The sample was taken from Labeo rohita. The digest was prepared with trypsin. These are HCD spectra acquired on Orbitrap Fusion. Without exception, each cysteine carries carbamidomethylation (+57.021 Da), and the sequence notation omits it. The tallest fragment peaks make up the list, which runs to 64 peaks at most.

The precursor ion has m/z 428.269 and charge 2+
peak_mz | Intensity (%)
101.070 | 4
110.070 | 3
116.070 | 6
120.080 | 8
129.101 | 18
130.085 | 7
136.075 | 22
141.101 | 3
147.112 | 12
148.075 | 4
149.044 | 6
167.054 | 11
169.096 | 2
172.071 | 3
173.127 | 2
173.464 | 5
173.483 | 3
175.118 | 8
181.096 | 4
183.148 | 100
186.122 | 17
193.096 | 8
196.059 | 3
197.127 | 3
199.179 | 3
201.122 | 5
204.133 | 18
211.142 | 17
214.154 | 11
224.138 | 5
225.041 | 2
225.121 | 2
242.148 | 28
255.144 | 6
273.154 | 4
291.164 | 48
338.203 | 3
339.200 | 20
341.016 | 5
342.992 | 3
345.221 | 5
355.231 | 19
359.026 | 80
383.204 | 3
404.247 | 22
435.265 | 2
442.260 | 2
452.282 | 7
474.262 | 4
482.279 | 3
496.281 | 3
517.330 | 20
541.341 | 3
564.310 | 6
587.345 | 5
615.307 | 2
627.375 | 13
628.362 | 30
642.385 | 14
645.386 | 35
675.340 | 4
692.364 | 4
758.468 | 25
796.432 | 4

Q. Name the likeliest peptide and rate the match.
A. PIQLISGK - firm

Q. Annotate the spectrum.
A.
ion	m/z
y(1)	147.112
y(2)	204.133
y(3)	291.164
y(4)	404.247
y(5)	517.330
y(6)	645.386
y(7)	758.468
b(2)	211.142
b(3)	339.200
b(4)	452.282
y(1)-18	129.101
y(1)-17	130.085
y(2)-18	186.122
y(3)-18	273.154
y(6)-18	627.375
y(6)-17	628.362
a(2)	183.148
internal IS-28	173.127
internal IS	201.122
internal IQ-28	214.154
internal IQ	242.148
internal IQL	355.231
internal QLIS	442.260
imm Q	101.070

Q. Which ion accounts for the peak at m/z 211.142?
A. Ion: b(2). m/z: 211.142. Corresponds to the first 2 residues (PI), charge 1+.

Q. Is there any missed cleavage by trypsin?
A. No missed cleavages.